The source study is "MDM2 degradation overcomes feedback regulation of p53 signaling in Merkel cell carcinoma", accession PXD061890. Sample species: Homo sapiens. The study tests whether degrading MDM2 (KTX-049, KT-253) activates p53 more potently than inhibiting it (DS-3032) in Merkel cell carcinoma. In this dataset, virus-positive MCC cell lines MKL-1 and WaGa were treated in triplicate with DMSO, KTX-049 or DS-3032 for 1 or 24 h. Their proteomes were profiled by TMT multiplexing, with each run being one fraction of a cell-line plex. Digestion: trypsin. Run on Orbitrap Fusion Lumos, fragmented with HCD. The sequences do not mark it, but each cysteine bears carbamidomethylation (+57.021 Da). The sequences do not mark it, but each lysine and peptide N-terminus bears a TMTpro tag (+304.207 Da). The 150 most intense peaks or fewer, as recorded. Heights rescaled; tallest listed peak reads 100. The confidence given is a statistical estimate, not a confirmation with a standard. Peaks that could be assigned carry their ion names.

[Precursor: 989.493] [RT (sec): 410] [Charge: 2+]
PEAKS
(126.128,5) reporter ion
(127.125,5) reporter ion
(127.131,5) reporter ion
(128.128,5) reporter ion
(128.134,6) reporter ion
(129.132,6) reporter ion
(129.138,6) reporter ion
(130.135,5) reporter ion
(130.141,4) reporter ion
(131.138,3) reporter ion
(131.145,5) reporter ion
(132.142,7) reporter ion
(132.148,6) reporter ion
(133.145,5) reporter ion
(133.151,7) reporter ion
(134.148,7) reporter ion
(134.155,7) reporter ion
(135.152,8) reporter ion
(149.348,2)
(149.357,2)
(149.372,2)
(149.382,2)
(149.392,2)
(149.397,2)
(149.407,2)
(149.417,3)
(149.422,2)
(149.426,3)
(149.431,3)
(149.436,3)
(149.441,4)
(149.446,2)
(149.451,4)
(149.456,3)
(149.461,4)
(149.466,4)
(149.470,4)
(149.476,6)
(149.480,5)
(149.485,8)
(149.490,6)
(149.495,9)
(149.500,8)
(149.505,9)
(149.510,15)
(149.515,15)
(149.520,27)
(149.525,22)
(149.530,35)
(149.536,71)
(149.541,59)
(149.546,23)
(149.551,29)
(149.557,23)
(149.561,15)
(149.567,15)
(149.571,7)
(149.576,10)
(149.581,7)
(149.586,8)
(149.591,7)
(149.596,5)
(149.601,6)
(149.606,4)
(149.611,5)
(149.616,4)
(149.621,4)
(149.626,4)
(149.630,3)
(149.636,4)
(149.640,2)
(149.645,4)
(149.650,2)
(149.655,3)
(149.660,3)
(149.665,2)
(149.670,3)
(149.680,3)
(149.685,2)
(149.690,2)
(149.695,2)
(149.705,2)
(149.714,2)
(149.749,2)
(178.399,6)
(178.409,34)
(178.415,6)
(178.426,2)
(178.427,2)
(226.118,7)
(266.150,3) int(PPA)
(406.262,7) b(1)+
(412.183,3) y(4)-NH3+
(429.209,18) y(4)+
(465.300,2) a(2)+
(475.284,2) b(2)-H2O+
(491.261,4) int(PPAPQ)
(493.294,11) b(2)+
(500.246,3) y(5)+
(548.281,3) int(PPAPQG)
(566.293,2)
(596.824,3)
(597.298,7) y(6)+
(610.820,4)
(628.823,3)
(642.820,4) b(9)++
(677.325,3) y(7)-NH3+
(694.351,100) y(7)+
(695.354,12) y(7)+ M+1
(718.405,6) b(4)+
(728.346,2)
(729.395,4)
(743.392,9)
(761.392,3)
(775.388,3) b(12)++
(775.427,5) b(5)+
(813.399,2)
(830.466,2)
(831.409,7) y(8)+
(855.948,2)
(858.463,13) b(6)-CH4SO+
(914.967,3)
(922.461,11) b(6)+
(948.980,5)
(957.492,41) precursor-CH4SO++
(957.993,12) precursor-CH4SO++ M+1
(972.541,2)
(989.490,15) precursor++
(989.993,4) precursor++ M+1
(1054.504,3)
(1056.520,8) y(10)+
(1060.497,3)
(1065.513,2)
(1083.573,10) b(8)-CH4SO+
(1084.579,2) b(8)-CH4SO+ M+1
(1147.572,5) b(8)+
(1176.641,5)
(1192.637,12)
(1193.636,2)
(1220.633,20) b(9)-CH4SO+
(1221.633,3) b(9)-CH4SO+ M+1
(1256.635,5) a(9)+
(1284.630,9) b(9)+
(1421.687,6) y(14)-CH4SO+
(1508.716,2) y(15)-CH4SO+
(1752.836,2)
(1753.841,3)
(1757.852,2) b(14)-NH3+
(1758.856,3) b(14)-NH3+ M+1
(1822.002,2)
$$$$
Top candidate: TSPQGM(ox)PQHPPAPQGQ
Match probability: 99%
Elemental formula: C78[13C]7H133N23[15N]2O27S
Theoretical neutral mass: 1976.9699 Da
Backbone bonds with an ion: 10 of 15
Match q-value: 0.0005
Organism: Homo sapiens
Precursor neutral mass: 1976.971 Da